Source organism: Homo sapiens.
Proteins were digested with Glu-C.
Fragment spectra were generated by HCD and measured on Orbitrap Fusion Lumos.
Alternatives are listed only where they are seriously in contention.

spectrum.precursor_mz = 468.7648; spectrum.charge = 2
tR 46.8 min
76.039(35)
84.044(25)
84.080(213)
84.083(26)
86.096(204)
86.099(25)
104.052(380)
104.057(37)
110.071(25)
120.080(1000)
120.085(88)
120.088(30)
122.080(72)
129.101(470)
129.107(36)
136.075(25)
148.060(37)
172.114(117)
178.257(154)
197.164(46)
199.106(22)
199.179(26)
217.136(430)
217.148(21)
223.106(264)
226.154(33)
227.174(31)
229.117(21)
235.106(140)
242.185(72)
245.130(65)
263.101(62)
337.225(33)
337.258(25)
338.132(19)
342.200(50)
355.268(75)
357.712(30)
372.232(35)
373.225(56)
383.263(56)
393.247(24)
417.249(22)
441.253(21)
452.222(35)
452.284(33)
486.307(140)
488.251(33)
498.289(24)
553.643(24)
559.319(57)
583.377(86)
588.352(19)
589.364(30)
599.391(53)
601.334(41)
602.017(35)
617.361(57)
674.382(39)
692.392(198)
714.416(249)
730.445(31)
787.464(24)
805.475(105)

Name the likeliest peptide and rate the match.
MLKLLDFG 99%

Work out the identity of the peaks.
76.039	y1
223.106	y2
338.132	y3
692.392	y6
805.475	y7
245.130	b2
373.225	b3
486.307	b4
599.391	b5
714.416	b6
357.712	b6(2+)
674.382	y6-H2O
787.464	y7-H2O
217.136	a2
199.179	internal-LL-CO
227.174	internal-LL
229.117	internal-LD
235.106	internal-DF-CO
242.185	internal-LK
263.101	internal-DF
342.200	internal-LLD
355.268	internal-LKL
84.080	imm. K-NH3
86.096	imm. L/I
104.052	imm. M
120.080	imm. F

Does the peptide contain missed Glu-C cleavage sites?
Zero missed sites.